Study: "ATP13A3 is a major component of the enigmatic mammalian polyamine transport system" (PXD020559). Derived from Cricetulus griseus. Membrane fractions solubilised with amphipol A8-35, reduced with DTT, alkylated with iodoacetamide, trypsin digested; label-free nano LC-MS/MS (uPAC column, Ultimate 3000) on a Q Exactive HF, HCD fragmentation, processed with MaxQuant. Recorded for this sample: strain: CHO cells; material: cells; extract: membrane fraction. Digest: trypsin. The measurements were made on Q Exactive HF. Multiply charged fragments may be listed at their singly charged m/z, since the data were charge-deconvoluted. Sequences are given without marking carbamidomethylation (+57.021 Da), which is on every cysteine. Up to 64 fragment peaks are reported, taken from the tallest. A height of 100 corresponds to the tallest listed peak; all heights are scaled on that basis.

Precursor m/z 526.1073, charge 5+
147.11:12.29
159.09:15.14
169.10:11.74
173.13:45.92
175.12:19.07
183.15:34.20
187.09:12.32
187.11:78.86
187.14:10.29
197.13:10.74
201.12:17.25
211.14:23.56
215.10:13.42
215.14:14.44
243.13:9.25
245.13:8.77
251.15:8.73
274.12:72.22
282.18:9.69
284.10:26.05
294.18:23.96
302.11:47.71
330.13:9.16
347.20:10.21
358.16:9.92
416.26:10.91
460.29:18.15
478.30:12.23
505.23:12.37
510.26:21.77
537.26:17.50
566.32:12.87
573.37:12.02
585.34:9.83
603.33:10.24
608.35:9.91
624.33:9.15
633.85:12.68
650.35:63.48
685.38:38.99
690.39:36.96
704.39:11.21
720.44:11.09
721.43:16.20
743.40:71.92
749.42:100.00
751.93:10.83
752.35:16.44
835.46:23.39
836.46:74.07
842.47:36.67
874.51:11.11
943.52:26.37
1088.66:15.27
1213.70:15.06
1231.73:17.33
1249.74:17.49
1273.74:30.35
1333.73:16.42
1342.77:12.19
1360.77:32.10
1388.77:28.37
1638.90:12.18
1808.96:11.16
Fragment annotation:
y1: 147.11
y7: 743.40
y8: 842.47
y9: 943.52
b2: 245.13
b10: 1088.66
b13: 1360.77
b13-H2O: 1342.77
Candidates:
#1 FPAIHKPIAIGSQPLLTVGTTHISK: very likely
PTMs: none
Calculated mass: 2625.5006 Da
Matched intensity: 15%
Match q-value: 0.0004
Residues whose order the peaks leave open: F1-P2, A3-I10, G11-Q13, P14-L16, G19-S24